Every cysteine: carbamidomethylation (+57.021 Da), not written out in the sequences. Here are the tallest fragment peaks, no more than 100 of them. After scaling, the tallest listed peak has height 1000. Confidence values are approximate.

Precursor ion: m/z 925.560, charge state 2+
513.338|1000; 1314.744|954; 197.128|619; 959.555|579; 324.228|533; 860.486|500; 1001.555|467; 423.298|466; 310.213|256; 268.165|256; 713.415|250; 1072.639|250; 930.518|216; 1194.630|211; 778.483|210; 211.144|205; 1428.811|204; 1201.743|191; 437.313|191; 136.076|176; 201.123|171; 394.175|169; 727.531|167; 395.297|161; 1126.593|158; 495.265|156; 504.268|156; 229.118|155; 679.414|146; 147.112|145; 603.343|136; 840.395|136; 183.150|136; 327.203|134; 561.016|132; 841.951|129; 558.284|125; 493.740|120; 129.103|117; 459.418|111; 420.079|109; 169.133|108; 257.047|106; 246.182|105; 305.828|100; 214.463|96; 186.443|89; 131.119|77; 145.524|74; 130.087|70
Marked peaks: 147.112: y1; 246.182: y2; 513.338: y5; 713.415: y7; 860.486: y8; 959.555: y9; 1072.639: y10; 1314.744: y12; 197.128: b2; 310.213: b3; 423.298: b4; 778.483: b7; 129.103: y1-H2O; 130.087: y1-NH3; 169.133: a2; 183.150: internal PL-CO; 211.144: internal PL; 268.165: internal PVA; 324.228: internal PLL; 437.313: internal PLLL; 679.414: internal PLLLNQ
Interpretation: VPLLLNQLVFAEPVAVK
Match confidence: firm, 99%
Other contenders: none in contention
Mods: none
Chemical formula: C89H148N20O22
Protein: Protein-associating with the carboxyl-terminal domain of ezrin (SCYL3, Q8IZE3)
Protein's organism: Homo sapiens
Order not fixed by the main ion series: V1-P2, N6-Q7, A11-E12, P13-A15

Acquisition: Species of origin: Homo sapiens. Sample details: run type: fraction series; strain: Hep3B; material: cells; health: hepatocellular carcinoma; method: Q Exactive, data-dependent LC-MS/MS; fraction: fraction 21. The technique used to fragment the peptides was HCD.